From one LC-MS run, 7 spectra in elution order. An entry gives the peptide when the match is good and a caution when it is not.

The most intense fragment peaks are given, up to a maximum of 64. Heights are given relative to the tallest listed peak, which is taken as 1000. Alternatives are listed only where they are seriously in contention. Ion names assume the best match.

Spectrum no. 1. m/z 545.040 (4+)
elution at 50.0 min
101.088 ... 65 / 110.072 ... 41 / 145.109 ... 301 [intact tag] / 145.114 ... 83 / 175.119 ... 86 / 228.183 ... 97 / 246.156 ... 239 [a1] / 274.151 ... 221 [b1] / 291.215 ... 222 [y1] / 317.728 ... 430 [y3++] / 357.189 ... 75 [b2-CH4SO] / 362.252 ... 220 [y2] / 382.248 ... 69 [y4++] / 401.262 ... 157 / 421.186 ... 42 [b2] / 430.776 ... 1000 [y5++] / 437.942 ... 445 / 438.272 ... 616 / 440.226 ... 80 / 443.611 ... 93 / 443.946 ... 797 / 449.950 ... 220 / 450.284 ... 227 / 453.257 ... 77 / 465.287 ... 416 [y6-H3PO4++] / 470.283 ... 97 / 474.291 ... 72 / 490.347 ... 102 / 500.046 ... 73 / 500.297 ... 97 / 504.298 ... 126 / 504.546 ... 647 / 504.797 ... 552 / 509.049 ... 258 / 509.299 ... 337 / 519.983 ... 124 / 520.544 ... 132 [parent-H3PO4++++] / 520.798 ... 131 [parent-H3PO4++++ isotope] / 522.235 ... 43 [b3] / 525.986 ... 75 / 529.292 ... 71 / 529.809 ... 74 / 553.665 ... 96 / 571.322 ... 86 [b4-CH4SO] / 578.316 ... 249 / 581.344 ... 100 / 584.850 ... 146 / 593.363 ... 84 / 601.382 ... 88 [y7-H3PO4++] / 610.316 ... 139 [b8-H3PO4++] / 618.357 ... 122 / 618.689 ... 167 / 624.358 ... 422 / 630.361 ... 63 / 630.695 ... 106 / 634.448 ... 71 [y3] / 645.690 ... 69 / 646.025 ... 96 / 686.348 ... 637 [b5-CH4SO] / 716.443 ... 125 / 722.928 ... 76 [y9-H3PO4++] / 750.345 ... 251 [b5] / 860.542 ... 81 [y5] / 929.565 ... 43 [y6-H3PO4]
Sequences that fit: {"[iTRAQ4plex]-EM[Oxidation]TLDQK[iTRAQ4plex]S[Phospho]PEK[iTRAQ4plex]AK[iTRAQ4plex]": 0.99}
Residues whose order the peaks leave open: L4-D5, Q6-S8

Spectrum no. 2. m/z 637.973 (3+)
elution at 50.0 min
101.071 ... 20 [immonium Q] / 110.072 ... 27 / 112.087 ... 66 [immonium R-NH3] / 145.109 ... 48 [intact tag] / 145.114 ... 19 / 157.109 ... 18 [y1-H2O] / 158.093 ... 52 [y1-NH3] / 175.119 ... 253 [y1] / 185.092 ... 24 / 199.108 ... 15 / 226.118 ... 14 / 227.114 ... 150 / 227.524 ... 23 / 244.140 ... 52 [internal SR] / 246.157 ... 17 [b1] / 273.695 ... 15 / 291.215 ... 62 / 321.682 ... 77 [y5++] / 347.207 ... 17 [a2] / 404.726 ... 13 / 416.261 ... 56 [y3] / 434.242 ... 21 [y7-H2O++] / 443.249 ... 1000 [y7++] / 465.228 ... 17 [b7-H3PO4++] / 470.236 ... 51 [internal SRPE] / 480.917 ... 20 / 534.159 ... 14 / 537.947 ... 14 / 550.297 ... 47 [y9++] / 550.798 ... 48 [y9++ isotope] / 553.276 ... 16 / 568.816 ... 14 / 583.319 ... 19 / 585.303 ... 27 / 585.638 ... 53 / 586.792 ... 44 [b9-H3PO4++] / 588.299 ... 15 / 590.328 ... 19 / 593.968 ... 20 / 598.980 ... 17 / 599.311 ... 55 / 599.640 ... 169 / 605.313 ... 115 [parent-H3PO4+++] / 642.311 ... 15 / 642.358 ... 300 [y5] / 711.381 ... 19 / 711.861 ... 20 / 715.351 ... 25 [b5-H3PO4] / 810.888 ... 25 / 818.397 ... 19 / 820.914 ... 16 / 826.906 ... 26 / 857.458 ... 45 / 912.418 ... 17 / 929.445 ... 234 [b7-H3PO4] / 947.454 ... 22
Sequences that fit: {"[iTRAQ4plex]-TES[Phospho]RDVDSRPEIQR": 0.80, "[iTRAQ4plex]-T[Phospho]ESRDVDSRPEIQR": 0.05}
Positional isomers that this scan does not fully resolve.

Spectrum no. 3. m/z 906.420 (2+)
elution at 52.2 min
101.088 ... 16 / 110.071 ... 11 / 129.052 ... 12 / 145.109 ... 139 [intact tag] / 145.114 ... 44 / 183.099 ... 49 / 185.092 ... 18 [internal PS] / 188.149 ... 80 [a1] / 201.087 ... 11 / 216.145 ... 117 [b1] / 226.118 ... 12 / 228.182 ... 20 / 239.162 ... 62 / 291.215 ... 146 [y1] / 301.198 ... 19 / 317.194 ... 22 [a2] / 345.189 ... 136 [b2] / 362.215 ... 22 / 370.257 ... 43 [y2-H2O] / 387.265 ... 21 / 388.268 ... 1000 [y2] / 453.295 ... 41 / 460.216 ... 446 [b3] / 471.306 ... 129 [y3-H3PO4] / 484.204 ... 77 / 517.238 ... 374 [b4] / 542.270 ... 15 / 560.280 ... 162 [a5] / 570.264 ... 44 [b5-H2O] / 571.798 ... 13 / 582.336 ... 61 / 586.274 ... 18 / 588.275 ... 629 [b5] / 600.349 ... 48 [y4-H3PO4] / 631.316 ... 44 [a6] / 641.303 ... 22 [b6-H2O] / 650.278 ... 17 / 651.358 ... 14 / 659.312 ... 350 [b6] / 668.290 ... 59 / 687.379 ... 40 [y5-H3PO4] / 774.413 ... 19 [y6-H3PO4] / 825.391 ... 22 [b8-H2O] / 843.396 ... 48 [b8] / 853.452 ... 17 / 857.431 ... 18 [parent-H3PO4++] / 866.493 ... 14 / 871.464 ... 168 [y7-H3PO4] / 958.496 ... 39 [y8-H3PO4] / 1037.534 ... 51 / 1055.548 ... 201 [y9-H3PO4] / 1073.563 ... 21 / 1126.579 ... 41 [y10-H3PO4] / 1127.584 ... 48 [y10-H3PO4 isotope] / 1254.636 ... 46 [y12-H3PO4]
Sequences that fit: {"[iTRAQ4plex]-AEDGAAPSPSSET[Phospho]PK[iTRAQ4plex]": 0.95}
Residues whose order the peaks leave open: P7-S8, P9-T13

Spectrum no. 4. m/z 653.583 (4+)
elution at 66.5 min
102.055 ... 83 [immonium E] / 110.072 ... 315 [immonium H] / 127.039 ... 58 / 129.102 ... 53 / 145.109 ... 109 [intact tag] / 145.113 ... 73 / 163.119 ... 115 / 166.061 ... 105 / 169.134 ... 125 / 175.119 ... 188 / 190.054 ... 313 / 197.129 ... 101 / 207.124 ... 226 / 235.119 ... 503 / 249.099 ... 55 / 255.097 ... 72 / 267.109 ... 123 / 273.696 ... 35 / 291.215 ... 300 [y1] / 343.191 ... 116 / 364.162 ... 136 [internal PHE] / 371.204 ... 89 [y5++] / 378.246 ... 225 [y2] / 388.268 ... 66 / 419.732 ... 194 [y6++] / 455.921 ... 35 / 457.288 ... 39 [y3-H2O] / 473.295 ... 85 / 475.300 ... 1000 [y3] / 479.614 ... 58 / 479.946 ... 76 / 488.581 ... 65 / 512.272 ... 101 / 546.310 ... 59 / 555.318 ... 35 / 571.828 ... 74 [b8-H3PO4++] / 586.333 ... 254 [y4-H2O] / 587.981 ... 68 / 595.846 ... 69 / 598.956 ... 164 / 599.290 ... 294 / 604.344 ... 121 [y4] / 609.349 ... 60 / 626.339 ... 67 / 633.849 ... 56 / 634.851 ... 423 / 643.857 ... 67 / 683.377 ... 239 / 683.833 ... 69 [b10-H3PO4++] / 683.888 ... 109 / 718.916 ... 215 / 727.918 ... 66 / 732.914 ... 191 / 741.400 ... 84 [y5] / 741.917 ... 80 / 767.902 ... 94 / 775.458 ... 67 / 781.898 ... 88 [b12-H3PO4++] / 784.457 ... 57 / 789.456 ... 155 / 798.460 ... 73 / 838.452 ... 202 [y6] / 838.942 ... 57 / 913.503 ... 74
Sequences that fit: {"[iTRAQ4plex]-VRANS[Phospho]K[iTRAQ4plex]SEGS[Phospho]PVLPHEPSK[iTRAQ4plex]": 0.50, "[iTRAQ4plex]-VRANSK[iTRAQ4plex]S[Phospho]EGS[Phospho]PVLPHEPSK[iTRAQ4plex]": 0.45}
Positional isomers that this scan does not fully resolve.

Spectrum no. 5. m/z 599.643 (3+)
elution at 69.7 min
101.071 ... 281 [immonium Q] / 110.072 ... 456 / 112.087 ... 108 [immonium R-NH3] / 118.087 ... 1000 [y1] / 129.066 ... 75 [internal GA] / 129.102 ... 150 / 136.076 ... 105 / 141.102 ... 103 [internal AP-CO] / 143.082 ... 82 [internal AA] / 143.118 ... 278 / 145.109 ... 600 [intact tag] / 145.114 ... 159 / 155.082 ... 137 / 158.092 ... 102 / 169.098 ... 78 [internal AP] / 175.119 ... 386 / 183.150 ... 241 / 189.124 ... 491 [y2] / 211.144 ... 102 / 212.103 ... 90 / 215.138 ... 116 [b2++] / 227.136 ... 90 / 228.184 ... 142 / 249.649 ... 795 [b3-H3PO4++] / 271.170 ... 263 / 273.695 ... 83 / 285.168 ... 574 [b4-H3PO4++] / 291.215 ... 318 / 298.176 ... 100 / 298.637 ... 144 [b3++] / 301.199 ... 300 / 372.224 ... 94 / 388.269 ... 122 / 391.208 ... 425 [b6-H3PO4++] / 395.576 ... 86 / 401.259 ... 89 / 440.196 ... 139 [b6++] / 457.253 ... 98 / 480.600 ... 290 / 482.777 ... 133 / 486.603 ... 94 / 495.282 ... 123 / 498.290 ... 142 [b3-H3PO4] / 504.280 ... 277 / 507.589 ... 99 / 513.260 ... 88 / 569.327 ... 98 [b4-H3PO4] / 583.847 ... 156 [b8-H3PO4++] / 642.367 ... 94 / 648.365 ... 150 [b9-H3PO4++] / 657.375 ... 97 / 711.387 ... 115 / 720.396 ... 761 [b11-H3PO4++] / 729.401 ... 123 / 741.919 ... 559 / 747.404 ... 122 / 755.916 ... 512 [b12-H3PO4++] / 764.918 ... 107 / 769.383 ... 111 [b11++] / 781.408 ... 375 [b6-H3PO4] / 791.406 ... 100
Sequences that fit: {"[iTRAQ4plex]-QRS[Phospho]APDLK[iTRAQ4plex]ESGAAV": 0.98}
Residues whose order the peaks leave open: Q1-R2, A4-D6, L7-G11

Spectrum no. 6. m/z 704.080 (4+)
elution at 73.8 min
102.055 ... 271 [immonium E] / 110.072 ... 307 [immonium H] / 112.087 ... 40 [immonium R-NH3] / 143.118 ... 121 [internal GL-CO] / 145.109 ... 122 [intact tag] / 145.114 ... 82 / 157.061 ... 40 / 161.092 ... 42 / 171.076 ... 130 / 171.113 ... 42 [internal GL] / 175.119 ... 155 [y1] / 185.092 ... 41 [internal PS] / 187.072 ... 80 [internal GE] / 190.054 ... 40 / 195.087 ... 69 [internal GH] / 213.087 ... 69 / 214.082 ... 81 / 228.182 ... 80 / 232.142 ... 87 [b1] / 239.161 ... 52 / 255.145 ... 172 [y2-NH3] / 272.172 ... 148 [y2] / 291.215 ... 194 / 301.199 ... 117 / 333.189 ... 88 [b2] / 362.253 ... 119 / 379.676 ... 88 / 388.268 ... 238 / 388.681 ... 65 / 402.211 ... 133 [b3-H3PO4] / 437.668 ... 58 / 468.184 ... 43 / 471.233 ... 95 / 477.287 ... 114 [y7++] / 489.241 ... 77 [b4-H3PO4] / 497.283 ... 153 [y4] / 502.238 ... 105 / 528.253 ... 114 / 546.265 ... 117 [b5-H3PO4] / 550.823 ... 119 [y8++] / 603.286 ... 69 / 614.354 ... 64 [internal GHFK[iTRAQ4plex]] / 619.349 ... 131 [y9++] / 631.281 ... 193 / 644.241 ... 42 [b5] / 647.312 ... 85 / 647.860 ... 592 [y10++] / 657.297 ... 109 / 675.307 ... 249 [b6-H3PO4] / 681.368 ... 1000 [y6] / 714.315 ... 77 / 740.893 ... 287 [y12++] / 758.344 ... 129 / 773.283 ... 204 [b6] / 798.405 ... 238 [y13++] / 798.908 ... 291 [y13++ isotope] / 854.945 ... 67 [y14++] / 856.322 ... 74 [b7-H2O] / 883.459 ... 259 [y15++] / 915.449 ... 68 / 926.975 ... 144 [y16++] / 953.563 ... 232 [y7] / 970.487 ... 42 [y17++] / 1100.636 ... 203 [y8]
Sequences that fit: {"[iTRAQ4plex]-STS[Phospho]SGETSSGLDADGHFK[iTRAQ4plex]PSPQPR": 0.75, "[iTRAQ4plex]-STSS[Phospho]GETSSGLDADGHFK[iTRAQ4plex]PSPQPR": 0.20}
Positional isomers that this scan does not fully resolve.

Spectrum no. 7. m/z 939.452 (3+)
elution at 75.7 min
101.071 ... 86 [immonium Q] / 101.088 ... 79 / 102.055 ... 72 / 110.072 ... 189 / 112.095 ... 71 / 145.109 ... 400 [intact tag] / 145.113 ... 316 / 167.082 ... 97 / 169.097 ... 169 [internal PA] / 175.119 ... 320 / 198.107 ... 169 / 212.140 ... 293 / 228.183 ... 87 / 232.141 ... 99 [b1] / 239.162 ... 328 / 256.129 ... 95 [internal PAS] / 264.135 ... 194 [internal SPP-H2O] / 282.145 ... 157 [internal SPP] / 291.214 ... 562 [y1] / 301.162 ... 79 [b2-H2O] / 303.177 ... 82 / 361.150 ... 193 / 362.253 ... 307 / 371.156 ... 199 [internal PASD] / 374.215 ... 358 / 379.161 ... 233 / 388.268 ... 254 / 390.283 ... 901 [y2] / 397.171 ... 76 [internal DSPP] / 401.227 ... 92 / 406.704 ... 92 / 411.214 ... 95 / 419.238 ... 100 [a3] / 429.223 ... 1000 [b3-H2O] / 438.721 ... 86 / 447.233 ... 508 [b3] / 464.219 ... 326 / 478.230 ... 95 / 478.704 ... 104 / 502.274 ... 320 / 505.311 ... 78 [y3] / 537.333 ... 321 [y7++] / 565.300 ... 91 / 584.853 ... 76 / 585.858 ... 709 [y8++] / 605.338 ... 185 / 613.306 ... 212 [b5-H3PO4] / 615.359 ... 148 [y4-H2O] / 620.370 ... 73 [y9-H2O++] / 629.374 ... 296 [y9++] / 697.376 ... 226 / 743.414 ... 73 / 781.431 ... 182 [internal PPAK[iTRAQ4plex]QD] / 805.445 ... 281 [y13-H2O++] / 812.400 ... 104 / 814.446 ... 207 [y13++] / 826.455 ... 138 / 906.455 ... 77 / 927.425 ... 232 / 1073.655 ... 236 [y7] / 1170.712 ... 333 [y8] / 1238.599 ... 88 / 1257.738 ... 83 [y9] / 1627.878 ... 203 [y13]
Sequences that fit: {"[iTRAQ4plex]-SSQPS[Phospho]PT[Phospho]TVPASDSPPAK[iTRAQ4plex]QDVK[iTRAQ4plex]": 0.45, "[iTRAQ4plex]-SSQPS[Phospho]PTT[Phospho]VPASDSPPAK[iTRAQ4plex]QDVK[iTRAQ4plex]": 0.35}
Positional isomers that this scan does not fully resolve.

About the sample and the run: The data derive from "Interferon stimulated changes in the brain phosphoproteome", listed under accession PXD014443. Taxon: Mus musculus. The study asks how type I interferon (IFN-α) changes protein phosphorylation in the brain. Primary mouse microglia and astrocytes were treated with IFN-α for 0, 5, 15 and 30 min, and cerebella of transgenic GIFN39 mice with brain-targeted IFN-α production were compared with wild-type mice. Conditions were multiplexed with isobaric labels, and peptides were split into phospho-enriched and non-phosphorylated populations with HILIC fractionation. The sample was digested using trypsin. MS instrument: Q Exactive.